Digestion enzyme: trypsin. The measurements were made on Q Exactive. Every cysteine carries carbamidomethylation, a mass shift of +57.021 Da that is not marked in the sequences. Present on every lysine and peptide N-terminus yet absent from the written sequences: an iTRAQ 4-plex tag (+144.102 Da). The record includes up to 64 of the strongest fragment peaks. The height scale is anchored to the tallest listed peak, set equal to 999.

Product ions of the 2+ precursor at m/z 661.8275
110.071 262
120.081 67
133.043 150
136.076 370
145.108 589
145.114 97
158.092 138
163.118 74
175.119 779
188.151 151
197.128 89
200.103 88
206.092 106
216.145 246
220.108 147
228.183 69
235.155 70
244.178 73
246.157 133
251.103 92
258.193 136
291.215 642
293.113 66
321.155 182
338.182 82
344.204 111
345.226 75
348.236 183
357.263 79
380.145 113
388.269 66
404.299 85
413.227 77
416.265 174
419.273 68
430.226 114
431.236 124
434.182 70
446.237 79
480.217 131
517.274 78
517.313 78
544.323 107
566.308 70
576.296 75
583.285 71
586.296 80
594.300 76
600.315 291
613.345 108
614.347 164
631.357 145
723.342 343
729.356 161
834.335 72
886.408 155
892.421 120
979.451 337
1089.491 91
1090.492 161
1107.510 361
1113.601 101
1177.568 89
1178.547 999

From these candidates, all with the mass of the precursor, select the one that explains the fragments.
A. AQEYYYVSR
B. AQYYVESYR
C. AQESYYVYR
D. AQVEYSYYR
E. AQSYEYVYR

Option E: AQSYEYVYR.

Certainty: 99%
Annotation:
- 175.119: y1
- 338.182: y2
- 600.315: y4
- 729.356: y5
- 892.421: y6
- 979.451: y7
- 1107.510: y8
- 216.145: b1
- 344.204: b2
- 431.236: b3
- 594.300: b4
- 723.342: b5
- 886.408: b6
- 158.092: y1-NH3
- 321.155: y2-NH3
- 583.285: y4-NH3
- 1089.491: y8-H2O
- 1090.492: y8-NH3
- 413.227: b3-H2O
- 188.151: a1
- 566.308: a4
- 251.103: internal SY
- 293.113: internal YE
- 380.145: internal SYE
- 136.076: imm Y
- 145.108: whole tag